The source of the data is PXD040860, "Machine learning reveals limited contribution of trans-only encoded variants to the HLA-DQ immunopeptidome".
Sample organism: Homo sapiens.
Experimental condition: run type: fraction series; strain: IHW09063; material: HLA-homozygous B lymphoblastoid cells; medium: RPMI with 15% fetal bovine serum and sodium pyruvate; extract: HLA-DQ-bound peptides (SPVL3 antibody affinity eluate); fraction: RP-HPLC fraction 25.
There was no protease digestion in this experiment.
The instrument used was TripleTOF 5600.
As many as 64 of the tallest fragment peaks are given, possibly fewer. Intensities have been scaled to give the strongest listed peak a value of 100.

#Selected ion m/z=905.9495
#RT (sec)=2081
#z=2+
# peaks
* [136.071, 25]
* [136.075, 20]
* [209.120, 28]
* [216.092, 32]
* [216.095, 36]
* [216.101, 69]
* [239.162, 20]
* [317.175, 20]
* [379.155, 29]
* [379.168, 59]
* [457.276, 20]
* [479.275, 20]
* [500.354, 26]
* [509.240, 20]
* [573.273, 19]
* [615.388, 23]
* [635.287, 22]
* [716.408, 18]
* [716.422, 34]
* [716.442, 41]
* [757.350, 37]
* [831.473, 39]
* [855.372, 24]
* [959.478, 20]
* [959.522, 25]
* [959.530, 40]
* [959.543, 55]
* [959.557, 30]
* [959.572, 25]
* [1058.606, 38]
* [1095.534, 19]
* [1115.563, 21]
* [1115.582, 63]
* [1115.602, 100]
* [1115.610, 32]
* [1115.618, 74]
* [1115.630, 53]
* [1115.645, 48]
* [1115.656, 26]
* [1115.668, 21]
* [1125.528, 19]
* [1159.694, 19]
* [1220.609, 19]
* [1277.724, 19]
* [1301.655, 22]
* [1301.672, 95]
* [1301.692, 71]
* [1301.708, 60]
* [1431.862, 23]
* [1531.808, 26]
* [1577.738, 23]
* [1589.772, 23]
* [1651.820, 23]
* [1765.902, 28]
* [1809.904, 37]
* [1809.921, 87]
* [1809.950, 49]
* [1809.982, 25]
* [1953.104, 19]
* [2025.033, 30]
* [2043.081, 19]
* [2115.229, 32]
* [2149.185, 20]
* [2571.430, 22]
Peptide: SQYMWGVQDTDLVLR
Confidence: firm
Mods: none; Chemical formula: C80H123N21O25S; Calculated mass: 1809.8720 Da; Bond coverage: 10 of 14; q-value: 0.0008; From protein: Tumor necrosis factor alpha-induced protein 3 (TNFAIP3, P21580); Neutral mass: 1809.884 Da; Order taken from the database: S1-Q2, L12-R15
Fragment matches:
mz,ion
136.075,immonium Y
216.095,b_2
379.155,b_3
500.354,y_4
615.388,y_5
716.422,y_6
831.473,y_7
959.522,y_8
1058.606,y_9
1115.602,y_10
1301.692,y_11
1577.738,y_13-H2O